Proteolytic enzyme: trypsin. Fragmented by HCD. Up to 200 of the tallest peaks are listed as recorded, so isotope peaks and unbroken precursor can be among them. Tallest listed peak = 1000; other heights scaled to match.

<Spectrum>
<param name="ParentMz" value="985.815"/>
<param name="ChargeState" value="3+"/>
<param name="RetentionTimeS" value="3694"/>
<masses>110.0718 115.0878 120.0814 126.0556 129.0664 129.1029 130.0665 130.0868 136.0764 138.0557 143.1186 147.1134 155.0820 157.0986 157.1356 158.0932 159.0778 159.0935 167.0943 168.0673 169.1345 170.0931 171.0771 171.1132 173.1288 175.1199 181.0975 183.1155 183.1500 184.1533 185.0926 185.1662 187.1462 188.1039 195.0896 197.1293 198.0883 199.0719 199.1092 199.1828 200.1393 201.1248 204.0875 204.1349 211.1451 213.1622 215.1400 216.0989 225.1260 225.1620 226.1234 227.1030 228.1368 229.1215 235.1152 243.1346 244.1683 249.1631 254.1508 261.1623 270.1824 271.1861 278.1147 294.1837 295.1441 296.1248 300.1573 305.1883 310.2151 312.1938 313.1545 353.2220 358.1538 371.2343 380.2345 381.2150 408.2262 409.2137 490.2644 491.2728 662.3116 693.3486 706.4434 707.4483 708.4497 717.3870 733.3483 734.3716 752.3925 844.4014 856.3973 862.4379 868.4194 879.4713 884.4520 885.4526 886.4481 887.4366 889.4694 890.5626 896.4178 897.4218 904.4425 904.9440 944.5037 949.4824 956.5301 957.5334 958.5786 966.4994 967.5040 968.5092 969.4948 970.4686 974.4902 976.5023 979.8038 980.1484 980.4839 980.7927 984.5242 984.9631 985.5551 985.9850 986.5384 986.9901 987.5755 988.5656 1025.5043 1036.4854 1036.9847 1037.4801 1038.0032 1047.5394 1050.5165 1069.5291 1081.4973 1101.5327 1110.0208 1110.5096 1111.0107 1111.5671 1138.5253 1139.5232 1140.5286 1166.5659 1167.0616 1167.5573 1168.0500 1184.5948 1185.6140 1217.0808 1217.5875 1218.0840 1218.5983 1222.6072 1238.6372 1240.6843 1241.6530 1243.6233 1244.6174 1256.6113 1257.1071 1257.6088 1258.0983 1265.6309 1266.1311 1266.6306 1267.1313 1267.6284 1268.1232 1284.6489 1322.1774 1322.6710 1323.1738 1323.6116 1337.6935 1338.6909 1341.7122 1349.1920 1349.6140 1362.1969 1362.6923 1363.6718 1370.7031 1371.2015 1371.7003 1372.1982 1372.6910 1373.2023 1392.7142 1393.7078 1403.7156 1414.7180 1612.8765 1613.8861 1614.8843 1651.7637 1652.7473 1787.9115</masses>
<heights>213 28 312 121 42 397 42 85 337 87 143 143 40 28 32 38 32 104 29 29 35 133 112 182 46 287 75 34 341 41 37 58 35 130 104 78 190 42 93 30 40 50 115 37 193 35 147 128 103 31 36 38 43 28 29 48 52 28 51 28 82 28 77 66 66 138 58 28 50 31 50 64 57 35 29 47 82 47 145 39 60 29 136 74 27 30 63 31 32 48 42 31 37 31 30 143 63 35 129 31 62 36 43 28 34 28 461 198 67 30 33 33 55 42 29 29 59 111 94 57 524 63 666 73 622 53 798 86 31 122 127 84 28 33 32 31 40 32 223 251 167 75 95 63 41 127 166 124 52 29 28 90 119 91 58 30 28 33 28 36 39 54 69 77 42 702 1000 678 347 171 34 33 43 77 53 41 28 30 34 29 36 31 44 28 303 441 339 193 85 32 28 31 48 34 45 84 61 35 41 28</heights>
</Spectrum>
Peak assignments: imm(F) at 120.08, imm(Y) at 136.08, y1-17 at 158.09, imm(W) at 159.09, y1 at 175.12, a2 at 188.10, b2-18 at 198.09, b2-17 at 199.07, b2 at 216.10, LPT-18 internal at 294.18, b3-18 at 295.14, b3-17 at 296.12, LPT internal at 312.19, b3 at 313.15, b4-18 at 408.23, b4-17 at 409.21, y4 at 490.26, y6 at 662.31, y7 at 733.35, y8 at 896.42, y8 iso1 at 897.42, y16^2 at 904.44, y16^2 iso1 at 904.94, b17^2 at 966.50, parent-18^3 at 979.80, y18^2 at 1036.49, y18^2 iso1 at 1036.98, y18^2 iso2 at 1037.48, y10 at 1081.50, y19^2 at 1110.02, y11 at 1138.53, y11 iso1 at 1139.52, y11 iso2 at 1140.53, y20^2 at 1166.57, y20^2 iso1 at 1167.06, y20^2 iso2 at 1167.56, y20^2 iso3 at 1168.05, y21^2 at 1217.08, y21^2 iso1 at 1217.59, y21^2 iso2 at 1218.08, y22-18^2 at 1256.61, y22-18^2 iso1 at 1257.11, y22-18^2 iso2 at 1257.61, y22^2 at 1265.63, y22^2 iso1 at 1266.13, y22^2 iso2 at 1266.63, y22^2 iso3 at 1267.13, y23^2 at 1322.18, y23^2 iso1 at 1322.67, y23^2 iso2 at 1323.17, y24^2 at 1370.70, y24^2 iso1 at 1371.20, y24^2 iso2 at 1371.70, y24^2 iso3 at 1372.20, y15 at 1651.76
Interpretation: QSPLPTLFTYRPTWEGGQYAGDEVSR (confidence 0.99)
Mods: none; Explained intensity: 42%; Cleavages seen: 17 of 25